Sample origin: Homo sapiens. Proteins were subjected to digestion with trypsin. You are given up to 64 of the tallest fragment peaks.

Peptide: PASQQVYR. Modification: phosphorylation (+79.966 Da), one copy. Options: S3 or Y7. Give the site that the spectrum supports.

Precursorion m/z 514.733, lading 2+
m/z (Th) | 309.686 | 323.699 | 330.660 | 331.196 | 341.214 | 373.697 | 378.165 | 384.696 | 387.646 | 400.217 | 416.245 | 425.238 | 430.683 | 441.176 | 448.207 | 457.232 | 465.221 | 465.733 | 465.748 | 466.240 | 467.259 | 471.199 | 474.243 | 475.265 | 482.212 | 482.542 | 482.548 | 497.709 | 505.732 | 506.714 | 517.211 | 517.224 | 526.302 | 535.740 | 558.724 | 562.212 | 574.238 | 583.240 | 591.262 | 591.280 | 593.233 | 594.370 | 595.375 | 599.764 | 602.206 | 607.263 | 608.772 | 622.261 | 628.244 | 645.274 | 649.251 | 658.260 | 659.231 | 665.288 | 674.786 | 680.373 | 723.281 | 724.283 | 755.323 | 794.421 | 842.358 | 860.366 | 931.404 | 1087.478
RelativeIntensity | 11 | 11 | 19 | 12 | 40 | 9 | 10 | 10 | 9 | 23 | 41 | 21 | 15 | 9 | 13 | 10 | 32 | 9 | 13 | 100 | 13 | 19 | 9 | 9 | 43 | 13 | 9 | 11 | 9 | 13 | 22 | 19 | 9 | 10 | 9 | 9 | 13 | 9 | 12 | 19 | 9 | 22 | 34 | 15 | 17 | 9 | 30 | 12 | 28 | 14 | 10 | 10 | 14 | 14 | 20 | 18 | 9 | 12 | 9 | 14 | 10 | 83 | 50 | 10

The modification must be on Y7, not on S3, to fit y3 at 517.211 and y4 at 645.274. Assigned site Y7: PASQQVY[Phospho]R.

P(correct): 0.98
Peak labels:
y3	517.211
y4	645.274
y6	860.366
y6++	430.683
y7	931.404
y4-NH3	628.244
y6-H2O	842.358
precursor-H3PO4++	465.748
precursor-H2O++	505.732